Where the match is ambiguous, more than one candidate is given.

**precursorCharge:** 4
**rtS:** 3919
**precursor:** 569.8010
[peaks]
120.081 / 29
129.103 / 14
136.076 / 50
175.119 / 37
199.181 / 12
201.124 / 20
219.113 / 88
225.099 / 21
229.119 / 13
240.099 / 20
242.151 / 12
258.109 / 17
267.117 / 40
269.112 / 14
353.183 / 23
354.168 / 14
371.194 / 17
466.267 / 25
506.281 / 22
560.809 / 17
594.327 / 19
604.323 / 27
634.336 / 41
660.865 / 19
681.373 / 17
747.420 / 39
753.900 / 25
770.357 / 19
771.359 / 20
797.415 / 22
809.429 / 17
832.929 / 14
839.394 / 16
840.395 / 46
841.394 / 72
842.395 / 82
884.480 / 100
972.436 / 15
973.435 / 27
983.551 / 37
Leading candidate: QEILQASGELSHVHIQSMLR
Confidence: 0.99
Modifications: none; Elemental formula: C97H162N30O31S; Monoisotopic mass: 2275.1743 Da; Mass error: +0.3 ppm; Share of listed intensity explained: 50%; Cleavages seen: 14 of 19; From protein: Acetyl-CoA carboxylase 2 (ACACB, O00763); Position in protein: 2341-2360; Order not fixed by the main ion series: Q1-E2, L4-Q5, G8-E9, S17-L19
Identified fragments:
884.480  y7
634.336  y5
747.420  y6
983.551  y8
175.119  y1
604.323  y10(2+)
753.900  y13(2+)
466.267  b4-H2O
353.183  b3-H2O
797.415  y14(2+)
506.281  y4
225.099  int SH
201.124  int LS
240.099  b2-H2O
660.865  y11(2+)
594.327  b5-H2O
371.194  b3
560.809  y9(2+)
258.109  b2
832.929  y15(2+)
354.168  b3-NH3
242.151  int LQ

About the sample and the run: The sample under study is from Homo sapiens. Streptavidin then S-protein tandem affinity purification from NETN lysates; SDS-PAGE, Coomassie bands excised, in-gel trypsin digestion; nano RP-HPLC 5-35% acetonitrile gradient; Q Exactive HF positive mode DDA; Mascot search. Experimental condition: strain: HEK293T; material: cells; genotype: SFB tag knock-in at endogenous RIF1 N-terminus; treatment: bait: SFB-RIF1; extract: soluble fraction, tandem affinity purification. Proteins were cut into peptides with trypsin. These are HCD spectra acquired on Q Exactive HF.